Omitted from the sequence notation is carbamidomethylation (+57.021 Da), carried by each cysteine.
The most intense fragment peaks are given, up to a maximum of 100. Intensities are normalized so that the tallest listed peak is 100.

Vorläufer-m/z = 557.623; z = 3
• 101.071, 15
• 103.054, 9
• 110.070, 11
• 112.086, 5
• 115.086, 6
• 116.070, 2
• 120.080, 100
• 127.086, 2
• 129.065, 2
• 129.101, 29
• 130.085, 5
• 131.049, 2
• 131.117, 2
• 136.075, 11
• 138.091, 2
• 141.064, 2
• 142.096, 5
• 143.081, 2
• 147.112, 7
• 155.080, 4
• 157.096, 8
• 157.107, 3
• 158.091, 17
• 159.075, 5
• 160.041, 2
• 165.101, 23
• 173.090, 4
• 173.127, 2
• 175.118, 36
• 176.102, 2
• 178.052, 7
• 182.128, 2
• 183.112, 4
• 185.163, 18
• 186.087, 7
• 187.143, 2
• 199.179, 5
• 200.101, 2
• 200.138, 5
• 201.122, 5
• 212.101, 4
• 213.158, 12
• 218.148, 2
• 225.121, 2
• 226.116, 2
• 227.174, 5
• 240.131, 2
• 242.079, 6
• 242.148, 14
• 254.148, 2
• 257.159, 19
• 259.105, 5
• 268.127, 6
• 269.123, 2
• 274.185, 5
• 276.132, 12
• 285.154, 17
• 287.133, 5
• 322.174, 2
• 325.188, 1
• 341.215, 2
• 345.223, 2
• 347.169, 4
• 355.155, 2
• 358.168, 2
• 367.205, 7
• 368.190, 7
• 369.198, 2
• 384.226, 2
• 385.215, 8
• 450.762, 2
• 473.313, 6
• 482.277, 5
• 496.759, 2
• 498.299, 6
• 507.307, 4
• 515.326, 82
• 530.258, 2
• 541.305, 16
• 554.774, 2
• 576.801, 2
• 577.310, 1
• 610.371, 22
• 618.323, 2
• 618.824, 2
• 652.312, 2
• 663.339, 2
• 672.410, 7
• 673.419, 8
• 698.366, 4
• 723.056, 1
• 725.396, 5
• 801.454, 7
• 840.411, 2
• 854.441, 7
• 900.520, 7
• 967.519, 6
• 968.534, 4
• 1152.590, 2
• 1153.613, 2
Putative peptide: FQAATGQLEN[Deamidated]HGRLK (99%)
Monoisotopic mass: 1669.8536 Da | Bonds covered: 9 of 14 | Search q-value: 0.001 | Protein's organism: Streptomyces coelicolor | Measured neutral mass: 1669.847 Da
What each peak is:
Q immonium	101.07
H immonium	110.07
R-NH3 immonium	112.09
F immonium	120.08
y1-H2O	129.10
y1-NH3	130.09
y1	147.11
y3-NH3++	200.14
b2-NH3	259.11
TGQ-H2O internal	269.12
b2	276.13
TGQ internal	287.13
b3	347.17
ATGQ internal	358.17
y4	473.31
y10++	576.80
y5	610.37
y11-H2O++	618.32
y11-NH3++	618.82
y13++	698.37
y6	725.40
y7	854.44
y8	967.52
y10	1152.59

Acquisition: Organism of origin: Streptomyces coelicolor A3(2). Conditions of this sample: strain: A3(2); material: 70S ribosome fraction; genotype: wblC deletion mutant; treatment: tetracycline; dose: 0.25 µg/ml; time: 2 h. The proteins had been digested by trypsin. For these measurements the instrument was Q Exactive and fragmentation was done by HCD.